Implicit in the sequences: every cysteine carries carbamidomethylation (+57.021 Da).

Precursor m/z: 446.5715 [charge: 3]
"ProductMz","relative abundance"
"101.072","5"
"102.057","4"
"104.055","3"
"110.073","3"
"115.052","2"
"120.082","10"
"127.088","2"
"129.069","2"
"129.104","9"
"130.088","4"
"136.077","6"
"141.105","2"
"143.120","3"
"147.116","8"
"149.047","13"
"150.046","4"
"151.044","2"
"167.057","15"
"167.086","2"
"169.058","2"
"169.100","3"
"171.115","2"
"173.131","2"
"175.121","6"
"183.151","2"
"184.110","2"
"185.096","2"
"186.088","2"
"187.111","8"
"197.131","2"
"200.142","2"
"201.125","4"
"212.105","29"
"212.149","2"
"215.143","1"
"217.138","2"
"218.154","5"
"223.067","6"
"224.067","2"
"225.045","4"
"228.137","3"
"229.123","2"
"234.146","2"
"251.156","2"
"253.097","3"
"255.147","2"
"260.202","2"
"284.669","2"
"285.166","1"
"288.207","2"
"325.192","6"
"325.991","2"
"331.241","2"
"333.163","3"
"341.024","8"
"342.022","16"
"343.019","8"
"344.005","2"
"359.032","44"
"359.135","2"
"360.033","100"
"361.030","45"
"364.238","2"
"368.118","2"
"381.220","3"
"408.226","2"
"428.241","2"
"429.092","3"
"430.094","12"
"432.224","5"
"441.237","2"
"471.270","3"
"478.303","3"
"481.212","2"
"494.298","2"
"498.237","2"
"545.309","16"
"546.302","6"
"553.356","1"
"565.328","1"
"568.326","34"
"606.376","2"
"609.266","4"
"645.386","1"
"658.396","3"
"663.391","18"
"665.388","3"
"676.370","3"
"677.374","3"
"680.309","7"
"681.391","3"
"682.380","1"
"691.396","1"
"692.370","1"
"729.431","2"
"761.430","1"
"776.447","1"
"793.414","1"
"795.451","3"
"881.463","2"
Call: DHDLQAILQER
Conf.: 90%
Formula: C56H92N18O20 | Monoisotopic mass: 1336.6735 Da | Precursor mass error: +14.3 ppm | Backbone bonds with an ion: 9 of 10 | Protein: ATP-dependent RNA helicase A (DHX9, Q08211) | Location: 375-385 | Protein's organism: Homo sapiens | Residues the ladder does not order: Q9-E10
Peaks accounted for: 175.121 is y1 | 432.224 is y3 | 545.309 is y4 | 658.396 is y5 | 729.431 is y6 | 408.226 is y10³⁺ | 253.097 is b2 | 368.118 is b3 | 481.212 is b4 | 609.266 is b5 | 680.309 is b6 | 101.072 is immonium Q | 102.057 is immonium E | 110.073 is immonium H

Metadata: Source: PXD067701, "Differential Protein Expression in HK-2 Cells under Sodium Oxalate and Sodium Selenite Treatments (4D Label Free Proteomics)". The sample under study is from Homo sapiens. Experimental condition: strain: HK-2; material: cells; treatment: sodium oxalate. The peptides result from digestion with trypsin. Which instrument and fragmentation? Q Exactive and HCD.